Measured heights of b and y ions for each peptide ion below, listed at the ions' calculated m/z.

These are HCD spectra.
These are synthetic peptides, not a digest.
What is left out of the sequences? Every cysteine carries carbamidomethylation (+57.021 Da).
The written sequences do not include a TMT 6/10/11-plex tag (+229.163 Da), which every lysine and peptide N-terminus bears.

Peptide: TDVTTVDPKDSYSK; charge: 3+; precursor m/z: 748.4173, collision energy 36
```
* 331.218/4 b(1)
* 376.276/6 y(1)
* 446.245/15 b(2)
* 463.308/3 y(2)
* 545.313/6 b(3)
* 593.348/3 y(6)++
* 626.371/2 y(3)
* 641.874/100 y(7)++
* 646.361/5 b(4)
* 699.387/3 y(8)++
* 708.411/2 b(9)++
* 713.403/12 y(4)
* 747.409/5 b(5)
* 748.922/95 y(9)++
* 765.924/5 b(10)++
* 828.430/4 y(5)
* 846.477/4 b(6)
* 849.969/3 y(11)++
* 890.972/1 b(12)++
* 899.504/4 y(12)++
* 957.017/1 y(13)++
* 961.504/46 b(7)
* 1282.741/3 y(7)
* 1397.768/1 y(8)
```

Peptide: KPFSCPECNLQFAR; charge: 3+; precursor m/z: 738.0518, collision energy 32
```
* 175.119/34 y(1)
* 246.156/8 y(2)
* 294.218/48 b(1)++
* 342.744/3 b(2)++
* 393.224/13 y(3)
* 416.278/25 b(3)++
* 459.794/35 b(4)++
* 521.283/16 y(4)
* 539.810/98 b(5)++
* 567.772/27 y(9)++
* 587.428/53 b(1)
* 588.336/2 b(6)++
* 634.367/15 y(5)
* 647.787/7 y(10)++
* 652.857/48 b(7)++
* 732.873/24 b(8)++
* 748.410/16 y(6)
* 789.894/57 b(9)++
* 813.364/11 y(13)++
* 831.549/7 b(3)
* 846.436/26 b(10)++
* 908.441/39 y(7)
* 910.465/27 b(11)++
* 918.581/8 b(4)
* 984.000/9 b(12)++
* 1037.483/18 y(8)
* 1078.612/13 b(5)
* 1134.536/100 y(9)
* 1294.567/18 y(10)
* 1304.707/3 b(7)
* 1381.599/18 y(11)
* 1528.667/5 y(12)
* 1625.720/54 y(13)
```

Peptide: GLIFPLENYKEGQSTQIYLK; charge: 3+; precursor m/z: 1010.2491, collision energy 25
```
* 376.276/38 y(1)
* 400.276/23 b(2)
* 489.360/15 y(2)
* 513.360/46 b(3)
* 652.423/31 y(3)
* 660.428/54 b(4)
* 765.507/8 y(4)
* 817.490/23 b(10)++
* 877.017/15 y(11)++
* 882.011/46 b(11)++
* 893.566/8 y(5)
* 958.548/15 y(12)++
* 974.551/62 b(13)++
* 999.608/15 b(7)
* 1015.570/23 y(13)++
* 1018.067/15 b(14)++
* 1068.591/8 b(15)++
* 1080.091/8 y(14)++
* 1081.646/15 y(7)
* 1132.620/23 b(16)++
* 1185.159/100 y(16)++
* 1189.162/54 b(17)++
* 1258.694/77 y(17)++
* 1266.725/31 y(9)
* 1270.694/23 b(18)++
* 1315.236/31 y(18)++
* 1327.236/38 b(19)++
```

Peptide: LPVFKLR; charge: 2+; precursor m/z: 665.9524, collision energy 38
```
* 175.119/17 y(1)
* 288.203/2 y(2)
* 343.254/86 b(1)
* 440.307/2 b(2)
* 494.829/25 y(6)++
* 522.354/4 b(5)++
* 539.375/4 b(3)
* 578.897/5 b(6)++
* 645.461/4 y(3)
* 686.444/3 b(4)
* 792.529/3 y(4)
* 891.598/3 y(5)
* 988.651/100 y(6)
* 1043.702/3 b(5)
```